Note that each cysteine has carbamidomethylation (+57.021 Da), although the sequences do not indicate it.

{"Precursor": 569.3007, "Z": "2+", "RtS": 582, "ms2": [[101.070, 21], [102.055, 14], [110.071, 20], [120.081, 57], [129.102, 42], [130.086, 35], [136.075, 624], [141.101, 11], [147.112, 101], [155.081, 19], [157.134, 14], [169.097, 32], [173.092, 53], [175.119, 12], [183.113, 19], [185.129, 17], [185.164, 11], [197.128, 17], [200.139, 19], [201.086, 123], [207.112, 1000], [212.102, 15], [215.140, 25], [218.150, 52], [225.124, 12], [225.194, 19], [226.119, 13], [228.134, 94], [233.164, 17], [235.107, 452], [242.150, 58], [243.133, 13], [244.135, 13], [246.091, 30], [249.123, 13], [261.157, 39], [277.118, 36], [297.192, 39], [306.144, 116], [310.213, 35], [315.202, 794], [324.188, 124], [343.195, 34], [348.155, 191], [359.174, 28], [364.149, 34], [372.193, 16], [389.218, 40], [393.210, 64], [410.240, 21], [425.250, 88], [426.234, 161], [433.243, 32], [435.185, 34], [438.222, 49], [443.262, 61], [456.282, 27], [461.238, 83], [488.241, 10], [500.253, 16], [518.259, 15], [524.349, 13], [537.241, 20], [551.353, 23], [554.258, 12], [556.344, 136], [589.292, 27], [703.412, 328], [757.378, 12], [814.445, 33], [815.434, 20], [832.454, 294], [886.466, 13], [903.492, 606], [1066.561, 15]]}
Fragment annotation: 207.11 a2; 315.20 y3; 136.08 imm. Y; 903.49 y8; 235.11 b2; 703.41 y6; 832.45 y7; 348.16 internal AEF; 426.23 y4-17; 556.34 y5; 201.09 internal AE; 306.14 b3; 147.11 y1; 425.25 y4-18; 461.24 internal AEFL; 443.26 y4; 242.15 internal LQ; 120.08 imm. F; 173.09 internal AE-28; 218.15 y2; 129.10 y1-18; 389.22 internal FLQ; 261.16 internal FL; 297.19 y3-18; 277.12 internal EF; 130.09 y1-17; 435.19 b4; 364.15 internal YAE; 814.45 y7-18; 169.10 internal PA; 101.07 imm. Q; 410.24 internal LQPA; 815.43 y7-17; 200.14 y2-18; 233.16 internal FL-28; 518.26 internal EFLQ; 1066.56 y9; 102.06 imm. E; 226.12 internal QP; 886.47 y8-17; 249.12 internal EF-28; 141.10 internal PA-28
Sequence: AYAEFLQPAK [0.99]
Mods: none
Molecular formula: C54H80N12O15
Monoisotopic mass: 1136.5866 Da
Precursor error: +0.2 ppm
Cleavages seen: 9 of 9
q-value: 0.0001

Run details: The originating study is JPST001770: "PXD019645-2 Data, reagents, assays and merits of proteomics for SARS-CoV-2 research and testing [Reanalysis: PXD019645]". Proteolysis was carried out with trypsin. Note that the instrument was Orbitrap Fusion Lumos.